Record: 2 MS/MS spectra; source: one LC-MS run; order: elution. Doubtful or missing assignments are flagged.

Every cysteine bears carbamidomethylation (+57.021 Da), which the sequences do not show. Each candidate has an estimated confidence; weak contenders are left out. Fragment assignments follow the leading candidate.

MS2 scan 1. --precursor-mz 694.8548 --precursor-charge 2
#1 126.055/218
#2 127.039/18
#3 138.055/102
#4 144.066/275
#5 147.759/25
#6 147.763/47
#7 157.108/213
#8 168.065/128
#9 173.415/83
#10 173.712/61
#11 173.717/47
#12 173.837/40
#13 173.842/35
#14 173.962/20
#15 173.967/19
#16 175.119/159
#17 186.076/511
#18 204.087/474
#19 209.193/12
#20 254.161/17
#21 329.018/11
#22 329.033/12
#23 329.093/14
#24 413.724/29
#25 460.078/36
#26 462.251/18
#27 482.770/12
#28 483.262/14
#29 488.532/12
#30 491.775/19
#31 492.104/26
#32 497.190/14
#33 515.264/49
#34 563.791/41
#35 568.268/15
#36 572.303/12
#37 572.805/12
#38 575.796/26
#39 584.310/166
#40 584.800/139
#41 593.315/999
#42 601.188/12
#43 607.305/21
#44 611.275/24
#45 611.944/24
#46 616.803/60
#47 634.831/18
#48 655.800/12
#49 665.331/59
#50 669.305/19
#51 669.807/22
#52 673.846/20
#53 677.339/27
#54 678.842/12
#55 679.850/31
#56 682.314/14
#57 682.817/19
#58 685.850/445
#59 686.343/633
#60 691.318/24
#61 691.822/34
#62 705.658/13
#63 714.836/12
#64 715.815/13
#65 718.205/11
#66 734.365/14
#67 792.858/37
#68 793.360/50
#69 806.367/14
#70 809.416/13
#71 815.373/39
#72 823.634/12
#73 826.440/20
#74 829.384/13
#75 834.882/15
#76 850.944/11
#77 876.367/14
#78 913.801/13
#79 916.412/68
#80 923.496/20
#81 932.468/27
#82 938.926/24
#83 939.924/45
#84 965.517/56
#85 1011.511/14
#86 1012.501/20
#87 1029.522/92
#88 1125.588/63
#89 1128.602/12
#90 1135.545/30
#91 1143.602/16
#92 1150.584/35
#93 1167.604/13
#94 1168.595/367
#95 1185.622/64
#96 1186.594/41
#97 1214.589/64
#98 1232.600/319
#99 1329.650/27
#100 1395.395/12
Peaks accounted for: no ion series assigned
Call: unidentified
Precursor neutral mass: 1387.695 Da

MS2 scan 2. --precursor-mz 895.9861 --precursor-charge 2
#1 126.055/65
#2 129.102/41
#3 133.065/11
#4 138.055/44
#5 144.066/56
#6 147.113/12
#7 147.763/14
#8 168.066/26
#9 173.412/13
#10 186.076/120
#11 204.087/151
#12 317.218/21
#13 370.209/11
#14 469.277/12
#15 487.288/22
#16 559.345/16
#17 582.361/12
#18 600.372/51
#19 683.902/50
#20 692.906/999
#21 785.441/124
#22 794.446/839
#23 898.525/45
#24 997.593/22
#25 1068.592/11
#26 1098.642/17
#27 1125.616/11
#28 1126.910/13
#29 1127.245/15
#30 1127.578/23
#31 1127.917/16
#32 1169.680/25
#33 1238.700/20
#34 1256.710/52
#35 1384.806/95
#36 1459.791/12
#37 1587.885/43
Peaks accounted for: no ion series assigned
Call: no confident match
Precursor neutral mass: 1789.958 Da

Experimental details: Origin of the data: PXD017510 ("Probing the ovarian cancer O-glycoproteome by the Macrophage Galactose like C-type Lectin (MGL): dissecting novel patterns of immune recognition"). Species: Homo sapiens. The study probes the ovarian cancer O-glycoproteome for Tn-carrying glycopeptides that bind the dendritic cell lectin MGL, using lectin weak affinity chromatography with MGL or VVA on glycoengineered ovarian cancer cells (COSMC knockout SimpleCells) and tumor tissues. These runs are VVA-enriched glycopeptides from total cell lysate or secretome of two ovarian cancer cell lines. Sample conditions: strain: SKOV-3; material: total cell lysate; genotype: COSMC knockout (SimpleCell); medium: McCoy's 5a with 10% fetal calf serum; health: ovarian cancer; extract: VVA lectin weak affinity chromatography Tn-glycopeptide enrichment. Proteins were subjected to digestion with trypsin. Instrument used: Orbitrap Fusion. Fragmentation used: HCD.